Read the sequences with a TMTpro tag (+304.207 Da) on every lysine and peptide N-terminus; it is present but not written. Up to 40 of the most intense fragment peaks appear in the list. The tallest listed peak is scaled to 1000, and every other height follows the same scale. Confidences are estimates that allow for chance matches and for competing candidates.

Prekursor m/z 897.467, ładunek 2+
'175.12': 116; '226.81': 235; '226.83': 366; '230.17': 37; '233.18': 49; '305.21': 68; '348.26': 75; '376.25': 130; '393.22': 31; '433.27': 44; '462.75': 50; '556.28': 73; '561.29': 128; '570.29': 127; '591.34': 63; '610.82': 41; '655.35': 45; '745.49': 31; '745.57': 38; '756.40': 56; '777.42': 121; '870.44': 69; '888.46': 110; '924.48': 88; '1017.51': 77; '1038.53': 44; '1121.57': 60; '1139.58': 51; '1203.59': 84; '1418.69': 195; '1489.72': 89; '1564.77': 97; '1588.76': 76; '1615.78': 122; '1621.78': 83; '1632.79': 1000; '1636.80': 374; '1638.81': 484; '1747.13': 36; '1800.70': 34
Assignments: 175.12 [y1] | 305.21 [cleaved tag] | 348.26 [a1] | 376.25 [b1] | 393.22 [y3] | 433.27 [b2] | 556.28 [y4] | 591.34 [b4] | 655.35 [y5] | 756.40 [y6] | 777.42 [b5] | 870.44 [y7] | 888.46 [prec-H2O 2+] | 924.48 [b6] | 1017.51 [y8] | 1038.53 [b7] | 1121.57 [b8-H2O] | 1139.58 [b8] | 1203.59 [y9] | 1418.69 [y12]
Shortlist:
  AGGTWFNTVYFAR: almost certain, 99%
PTMs: only the fixed ones
Formula: C79[13C]7H121N19[15N]2O21
Calculated mass: 1792.9221 Da
Share of listed intensity explained: 31%
Bonds covered: 10 of 12
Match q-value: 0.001
Stretches of unproven order: G3-T4, F11-A12

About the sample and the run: The enzyme used for digestion was trypsin. Data were collected on Orbitrap Fusion Lumos.